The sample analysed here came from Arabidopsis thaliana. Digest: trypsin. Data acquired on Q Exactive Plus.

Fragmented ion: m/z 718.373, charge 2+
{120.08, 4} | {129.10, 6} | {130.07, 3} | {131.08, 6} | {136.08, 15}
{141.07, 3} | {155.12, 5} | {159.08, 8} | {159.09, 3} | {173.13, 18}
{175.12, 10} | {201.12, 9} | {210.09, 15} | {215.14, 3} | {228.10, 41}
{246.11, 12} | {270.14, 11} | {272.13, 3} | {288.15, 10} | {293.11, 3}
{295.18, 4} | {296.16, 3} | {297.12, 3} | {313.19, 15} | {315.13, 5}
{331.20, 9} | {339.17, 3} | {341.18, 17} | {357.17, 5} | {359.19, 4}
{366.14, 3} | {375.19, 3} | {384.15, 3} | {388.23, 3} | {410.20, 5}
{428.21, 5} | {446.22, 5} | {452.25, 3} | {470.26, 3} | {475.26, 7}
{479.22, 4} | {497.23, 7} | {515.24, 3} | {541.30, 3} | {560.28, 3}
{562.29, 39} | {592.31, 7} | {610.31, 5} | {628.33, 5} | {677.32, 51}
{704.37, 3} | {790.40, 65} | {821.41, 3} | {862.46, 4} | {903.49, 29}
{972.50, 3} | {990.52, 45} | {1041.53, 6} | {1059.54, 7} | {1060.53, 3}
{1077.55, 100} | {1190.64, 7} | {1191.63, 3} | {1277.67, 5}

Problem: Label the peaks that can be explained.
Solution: 1077.55 y10 | 790.40 y7 | 677.32 y6 | 990.52 y9 | 228.10 b3-H2O | 562.29 y5 | 903.49 y8 | 173.13 internal SI-CO | 341.18 b4-H2O | 246.11 b3 | 270.14 internal SSI-H2O | 288.15 internal SSI | 175.12 y1 | 201.12 internal SI | 331.20 a4 | 159.08 b2 | 475.26 y4 | 1190.64 y11 | 1059.54 y10-H2O | 131.08 a2 | 628.33 b7-H2O | 1277.67 y12 | 428.21 b5-H2O | 446.22 b5 | 359.19 b4 | 141.07 b2-H2O | 515.24 b6-H2O | 452.25 y8^2 | 375.19 internal SSIS | 1060.53 y10-NH3 | 272.13 y2-NH3 | 388.23 y3

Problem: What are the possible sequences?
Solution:
1. ASSISSLLDSSVNR - confident